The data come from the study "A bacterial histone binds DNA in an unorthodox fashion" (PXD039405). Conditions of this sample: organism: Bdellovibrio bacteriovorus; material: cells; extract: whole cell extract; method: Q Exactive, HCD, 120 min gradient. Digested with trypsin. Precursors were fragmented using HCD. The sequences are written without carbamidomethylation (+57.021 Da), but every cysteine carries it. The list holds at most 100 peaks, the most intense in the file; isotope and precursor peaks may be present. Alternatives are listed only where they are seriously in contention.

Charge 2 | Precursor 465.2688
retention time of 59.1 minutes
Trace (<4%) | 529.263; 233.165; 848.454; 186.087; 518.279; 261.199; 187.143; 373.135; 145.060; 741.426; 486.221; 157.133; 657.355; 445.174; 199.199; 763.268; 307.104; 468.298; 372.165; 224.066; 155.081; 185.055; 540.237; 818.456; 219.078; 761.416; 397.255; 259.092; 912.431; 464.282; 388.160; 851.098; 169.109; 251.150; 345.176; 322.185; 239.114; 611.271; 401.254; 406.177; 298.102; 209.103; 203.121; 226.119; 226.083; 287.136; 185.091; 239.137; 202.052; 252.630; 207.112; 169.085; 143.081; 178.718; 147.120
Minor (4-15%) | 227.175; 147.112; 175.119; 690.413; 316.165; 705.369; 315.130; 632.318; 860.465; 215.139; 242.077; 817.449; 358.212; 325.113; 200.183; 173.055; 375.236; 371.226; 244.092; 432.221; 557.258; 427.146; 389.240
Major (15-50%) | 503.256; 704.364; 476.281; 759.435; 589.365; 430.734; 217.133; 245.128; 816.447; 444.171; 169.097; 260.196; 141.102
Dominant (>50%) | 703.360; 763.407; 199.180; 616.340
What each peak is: 147.112 = y1; 199.180 = a2; 200.183 = a2 M+1; 227.175 = b2; 260.196 = y2; 261.199 = y2 M+1; 315.130 = internal ANE; 371.226 = y3-H2O; 373.135 = internal NEE; 389.240 = y3; 444.171 = internal ANEE; 445.174 = internal ANEE M+1; 486.221 = internal NEEL; 518.279 = y4; 632.318 = y5; 703.360 = y6; 704.364 = y6 M+1; 705.369 = y6 M+2; 816.447 = y7; 817.449 = y7 M+1; 818.456 = y7 M+2
Leading candidate: LIANEELK
Est. probability: 99%
PTMs: none
Formula: C41H72N10O14
Monoisotopic mass: 928.5229 Da
Neutral mass: 928.523 Da
Peptide ends: one end was not made by the enzyme